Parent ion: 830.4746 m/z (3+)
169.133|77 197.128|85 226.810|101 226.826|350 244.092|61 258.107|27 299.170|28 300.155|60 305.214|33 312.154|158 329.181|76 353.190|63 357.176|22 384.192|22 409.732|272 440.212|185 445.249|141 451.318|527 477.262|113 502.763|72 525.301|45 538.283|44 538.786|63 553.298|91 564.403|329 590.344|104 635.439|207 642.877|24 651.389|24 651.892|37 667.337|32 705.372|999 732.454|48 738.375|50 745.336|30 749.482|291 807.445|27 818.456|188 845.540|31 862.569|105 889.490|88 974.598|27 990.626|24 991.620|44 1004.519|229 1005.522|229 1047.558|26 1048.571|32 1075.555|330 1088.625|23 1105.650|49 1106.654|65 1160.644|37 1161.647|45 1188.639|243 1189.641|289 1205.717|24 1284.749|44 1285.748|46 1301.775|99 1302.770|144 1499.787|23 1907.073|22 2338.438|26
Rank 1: [TMTpro]-GDIDIADALPVDQLNALK[TMTpro]
Reliability: 99%
Could also be: none close
Molecular formula: C98[13C]14H187N23[15N]4O35
Calculated mass: 2488.4034 Da
Intensity explained: 79%
Cleavages seen: 15 of 17
Precursor neutral mass: 2488.402 Da
Peak identities: 451.318 y1, 564.403 y2, 635.439 y3, 749.482 y4, 862.569 y5, 990.626 y6, 1105.650 y7, 1301.775 y9, 651.389 y9++, 477.262 b2, 590.344 b3, 705.372 b4, 818.456 b5, 889.490 b6, 1004.519 b7, 1075.555 b8, 1188.639 b9, 1499.787 b12, 732.454 y4-NH3, 845.540 y5-NH3, 1088.625 y7-NH3, 1284.749 y9-NH3, 642.877 y9-NH3++, 1047.558 a8, 1160.644 a9, 169.133 int PV-CO, 197.128 int PV, 244.092 int DQ, 258.107 int ADA, 299.170 int LNA, 300.155 int DIA, 312.154 int PVD, 357.176 int DQL, 440.212 int PVDQ, 553.298 int PVDQL, 667.337 int PVDQLN, 305.214 cleaved tag, 651.892 y9++ isotope, 1005.522 b7 isotope, 1106.654 y7 isotope, 1161.647 a9 isotope, 1189.641 b9 isotope, 1285.748 y9-NH3 isotope, 1302.770 y9 isotope

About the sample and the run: Digestion protease: trypsin. The experiment used Orbitrap Fusion Lumos as its mass spectrometer.